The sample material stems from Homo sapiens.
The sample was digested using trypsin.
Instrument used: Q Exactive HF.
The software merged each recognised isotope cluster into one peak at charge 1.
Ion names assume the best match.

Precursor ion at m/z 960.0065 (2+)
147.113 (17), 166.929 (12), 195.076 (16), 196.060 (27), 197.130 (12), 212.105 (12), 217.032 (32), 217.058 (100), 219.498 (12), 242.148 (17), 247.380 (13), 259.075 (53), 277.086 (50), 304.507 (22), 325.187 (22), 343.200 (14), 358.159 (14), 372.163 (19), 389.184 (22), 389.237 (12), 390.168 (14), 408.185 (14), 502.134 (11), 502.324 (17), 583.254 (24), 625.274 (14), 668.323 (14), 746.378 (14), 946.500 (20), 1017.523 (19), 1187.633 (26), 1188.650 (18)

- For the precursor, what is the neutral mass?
  1917.998 Da, calculated as (m/z − 1.00728) × 2.

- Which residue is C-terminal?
  Lysine, symbol K.

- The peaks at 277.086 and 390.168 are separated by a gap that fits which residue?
  The match is leucine or isoleucine (L/I): gap 113.082, residue mass 113.084.

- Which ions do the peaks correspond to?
  y1 = 147.113; int(GLA) = 242.148; b2-H2O = 259.075; b2 = 277.086; int(IDE) = 358.159; b3-H2O = 372.163; int(M[Oxidation]LQ) = 389.184; y3 = 389.237; b3 = 390.168; y4 = 502.324; y6 = 746.378; y8 = 946.500; y9 = 1017.523; y11 = 1187.633

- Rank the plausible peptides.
  EM[Oxidation]LQTLGLASIDELIEK, almost certain

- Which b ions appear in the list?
  b2 and b3.

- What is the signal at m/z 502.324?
  The ion observed at m/z 502.324 is y4. It represents the last 4 residues (LIEK), charge 1+.

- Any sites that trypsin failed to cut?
  It has none.

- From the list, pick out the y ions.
  y1, y3, y4, y6, y8, y9 and y11.